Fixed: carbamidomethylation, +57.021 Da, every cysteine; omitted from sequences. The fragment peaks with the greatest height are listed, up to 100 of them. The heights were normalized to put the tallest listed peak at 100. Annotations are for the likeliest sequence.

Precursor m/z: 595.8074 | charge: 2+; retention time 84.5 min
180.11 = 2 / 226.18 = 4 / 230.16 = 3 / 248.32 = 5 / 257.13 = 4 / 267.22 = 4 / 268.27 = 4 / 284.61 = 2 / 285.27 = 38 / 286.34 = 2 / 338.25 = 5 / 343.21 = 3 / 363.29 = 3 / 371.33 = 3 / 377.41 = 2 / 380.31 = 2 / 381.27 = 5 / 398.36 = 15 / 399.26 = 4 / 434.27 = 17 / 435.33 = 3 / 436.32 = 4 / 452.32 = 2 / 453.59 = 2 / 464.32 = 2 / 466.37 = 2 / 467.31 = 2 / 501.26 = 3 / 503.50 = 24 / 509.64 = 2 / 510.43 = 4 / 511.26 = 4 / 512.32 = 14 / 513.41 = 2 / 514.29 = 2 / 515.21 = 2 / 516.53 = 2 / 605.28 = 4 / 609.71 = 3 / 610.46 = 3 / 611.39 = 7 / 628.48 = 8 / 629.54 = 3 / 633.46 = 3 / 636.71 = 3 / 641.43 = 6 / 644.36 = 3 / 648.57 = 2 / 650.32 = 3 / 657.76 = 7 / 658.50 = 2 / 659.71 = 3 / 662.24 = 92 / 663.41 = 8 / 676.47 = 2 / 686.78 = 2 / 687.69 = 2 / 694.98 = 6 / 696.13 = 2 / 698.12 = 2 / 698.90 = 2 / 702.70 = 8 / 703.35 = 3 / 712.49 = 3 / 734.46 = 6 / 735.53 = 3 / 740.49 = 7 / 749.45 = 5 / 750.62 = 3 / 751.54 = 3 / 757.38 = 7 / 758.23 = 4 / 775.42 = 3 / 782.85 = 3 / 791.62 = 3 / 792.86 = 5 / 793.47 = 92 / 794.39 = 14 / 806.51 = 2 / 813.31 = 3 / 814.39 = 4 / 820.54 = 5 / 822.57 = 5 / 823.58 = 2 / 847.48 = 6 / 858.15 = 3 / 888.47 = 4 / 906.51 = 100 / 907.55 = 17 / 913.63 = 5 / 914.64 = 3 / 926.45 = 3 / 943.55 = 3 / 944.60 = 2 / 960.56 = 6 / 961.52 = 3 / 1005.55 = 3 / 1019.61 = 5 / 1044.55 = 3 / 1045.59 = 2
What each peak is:
906.51,y8
662.24,y6
793.47,y7
285.27,b3
907.55,y8 13C
434.27,y4
398.36,b4
794.39,y7 13C
512.32,b5-NH3
628.48,b6
663.41,y6 13C
757.38,b7
611.39,b6-NH3
740.49,b7-NH3
248.32,y2
381.27,b4-NH3
1019.61,y9
268.27,b3-NH3
814.39,b8
257.13,a3
758.23,b7 13C
399.26,b4 13C
267.22,b3-H2O
888.47,y8-H2O
943.55,b9
775.42,y7-H2O
644.36,y6-H2O
1044.55,b10
629.54,b6 13C
435.33,y4 13C
610.46,b6-H2O
926.45,b9-NH3
944.60,b9 13C
380.31,b4-H2O
513.41,b5-NH3 13C
1045.59,b10 13C
377.41,y3
Call: NGLLMVEGETK (confidence 0.99)
Modified residues: none | Error: -0.9 ppm | Matched intensity: 69% | Cleavages seen: 9 of 10 | From protein: Polyribonucleotide nucleotidyltransferase (pnp, Q6MMS2) | Residues: 181-191 | Taxon: Bdellovibrio bacteriovorus | Observed mass: 1189.600 Da

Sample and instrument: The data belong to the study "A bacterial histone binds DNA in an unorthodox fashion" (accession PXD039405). Sample conditions: organism: Bdellovibrio bacteriovorus; material: cells; extract: sucrose gradient top fraction (soluble cytosolic proteins); method: LTQ Orbitrap Velos, CID, 120 min stepped gradient. Protein digestion was performed with trypsin. How were the ions fragmented? By CID. Fragment m/z values are accurate only to about 0.5.